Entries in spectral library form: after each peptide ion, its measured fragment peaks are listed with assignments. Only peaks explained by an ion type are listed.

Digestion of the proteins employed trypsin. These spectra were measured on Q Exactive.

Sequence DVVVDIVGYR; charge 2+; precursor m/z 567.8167
158.093	4.6% <y1-NH3>
171.150	17.5% <VV-CO internal>
175.120	22.7% <y1>
187.108	100.0% <a2>
199.145	8.2% <VV internal>
201.124	10.0% <DI-CO internal>
215.103	88.8% <b2>
229.118	4.9% <DI internal>
314.172	41.0% <b3>
321.156	3.4% <y2-NH3>
328.188	6.1% <VDI internal>
338.183	4.1% <y2>
378.178	8.2% <y3-NH3>
395.205	18.4% <y3>
413.243	2.9% <b4>
477.247	4.9% <y4-NH3>
494.274	24.1% <y4>
607.358	45.7% <y5>
722.385	78.5% <y6>
821.454	73.5% <y7>
920.523	46.4% <y8>
ID confidence: confident, 99%